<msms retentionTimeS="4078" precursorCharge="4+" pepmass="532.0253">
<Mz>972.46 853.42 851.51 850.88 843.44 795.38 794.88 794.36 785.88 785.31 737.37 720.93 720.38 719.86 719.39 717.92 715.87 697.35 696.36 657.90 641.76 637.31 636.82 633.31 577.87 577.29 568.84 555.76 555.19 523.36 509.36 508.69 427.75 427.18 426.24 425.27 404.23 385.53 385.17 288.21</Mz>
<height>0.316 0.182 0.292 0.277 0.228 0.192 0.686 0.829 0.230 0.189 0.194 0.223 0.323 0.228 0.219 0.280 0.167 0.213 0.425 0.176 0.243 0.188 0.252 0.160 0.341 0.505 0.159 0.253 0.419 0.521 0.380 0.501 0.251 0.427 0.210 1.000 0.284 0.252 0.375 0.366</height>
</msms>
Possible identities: {"[TMTpro]-VEYFEHYGGSNLHLR": "secure, 99%"}
Mods: a TMTpro tag on the N-terminus | Monoisotopic mass: 2124.0713 Da | Bond coverage: 10 of 14 | Protein match: Beta-galactosidase (KY5_7374, A0A291QLF4) | Protein's organism: Streptomyces formicae | Measured neutral mass: 2124.072 Da
Annotation: y2 288.21; y3 425.27; y8 853.42; y8^2 427.18; y9^2 508.69; y10^2 577.29; y10^3 385.17; y11^2 641.76; b1 404.23; b3 696.36; b4 843.44; b5 972.46; b6^2 555.19; b7^2 636.82; b10^2 737.37; b11^2 794.36; b12^2 850.88; b11-H2O^2 785.31; y3 iso1 426.24; b3 iso1 697.35

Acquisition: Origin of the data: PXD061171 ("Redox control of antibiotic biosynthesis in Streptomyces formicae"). The origin of the sample is Streptomyces formicae. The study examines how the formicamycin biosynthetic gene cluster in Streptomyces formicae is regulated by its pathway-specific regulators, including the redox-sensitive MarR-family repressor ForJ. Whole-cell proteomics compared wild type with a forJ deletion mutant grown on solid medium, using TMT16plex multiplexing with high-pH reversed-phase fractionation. Conditions of this sample: material: whole-cell biomass; medium: SFM agar; time: 5 days growth. The protein sample was treated with trypsin for digestion. The instrument was Orbitrap Eclipse, and the fragmentation method was CID. Fragments were measured at unit resolution, so match them within 0.5 m/z.